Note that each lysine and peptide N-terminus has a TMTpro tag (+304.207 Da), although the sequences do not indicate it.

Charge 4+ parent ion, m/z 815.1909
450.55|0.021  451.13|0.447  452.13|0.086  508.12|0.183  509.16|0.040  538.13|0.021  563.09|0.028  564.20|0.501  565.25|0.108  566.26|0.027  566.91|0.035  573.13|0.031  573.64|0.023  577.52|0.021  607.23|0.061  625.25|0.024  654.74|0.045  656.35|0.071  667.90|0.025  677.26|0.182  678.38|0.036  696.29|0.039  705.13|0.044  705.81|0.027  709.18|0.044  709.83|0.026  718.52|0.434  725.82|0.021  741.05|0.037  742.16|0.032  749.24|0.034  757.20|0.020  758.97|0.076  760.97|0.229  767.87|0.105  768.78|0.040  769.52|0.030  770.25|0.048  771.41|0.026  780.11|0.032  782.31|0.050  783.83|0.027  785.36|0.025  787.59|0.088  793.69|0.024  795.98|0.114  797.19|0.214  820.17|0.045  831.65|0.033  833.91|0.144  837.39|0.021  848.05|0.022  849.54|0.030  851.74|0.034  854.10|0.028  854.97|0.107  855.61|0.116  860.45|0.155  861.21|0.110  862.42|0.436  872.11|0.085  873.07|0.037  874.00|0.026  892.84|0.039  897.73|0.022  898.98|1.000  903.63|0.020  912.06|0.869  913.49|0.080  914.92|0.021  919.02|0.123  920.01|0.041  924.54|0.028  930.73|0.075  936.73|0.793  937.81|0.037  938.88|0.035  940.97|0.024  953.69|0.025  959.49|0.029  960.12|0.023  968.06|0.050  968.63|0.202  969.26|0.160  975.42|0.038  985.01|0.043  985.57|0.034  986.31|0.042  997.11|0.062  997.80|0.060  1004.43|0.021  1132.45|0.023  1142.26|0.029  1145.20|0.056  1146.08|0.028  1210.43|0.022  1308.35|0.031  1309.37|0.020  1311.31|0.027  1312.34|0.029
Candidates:
1. LDVSTPEVYTEQGVPVM[Oxidation]ADGTAIIK	99%
PTMs: oxidation on M17
Molecular formula: C132[13C]14H239N29[15N]4O47S
Calculated monoisotopic mass: 3256.7398 Da
Error: -1.6 ppm
Intensity explained: 37%
Bonds covered: 8 of 24
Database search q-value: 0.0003
Measured neutral mass: 3256.734 Da
Order taken from the database: L1-E11, P15-G20, T21-A22
Interpreted peaks: 912.06 (b14++), 564.20 (y2+), 451.13 (y1+), 862.42 (b13++), 718.52 (y11++), 677.26 (y3+), 860.45 (y14++), 833.91 (b12++), 565.25 (y2+ isotope), 767.87 (y12++), 452.13 (y1+ isotope), 678.38 (y3+ isotope), 849.54 (y5+)

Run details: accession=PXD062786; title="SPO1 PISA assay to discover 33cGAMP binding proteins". The sample was taken from Bacillus phage SPO1. The study asks which proteins in Bacillus phage SPO1-infected cell lysate bind the bacterial immune signal 3′3′-cGAMP, as part of discovering the anti-CBASS protein Acb4. Lysates were incubated with buffer, 3′3′-cGAMP or 3′3′-cGG, heated across a temperature gradient, and the soluble proteins were compared by TMT-multiplexed proteome integral solubility alteration (PISA) proteomics. Recorded for this sample: material: phage-infected cell lysate; extract: soluble protein after heat treatment (PISA); multiplexed conditions: buffer control, 3′3′-cGAMP 200 µM, 3′3′-cGG 200 µM; heat gradient 48–58 °C. Digestion protease: trypsin. Spectra were acquired by CID fragmentation; the instrument was Orbitrap Eclipse. Fragment m/z values are accurate only to about 0.5.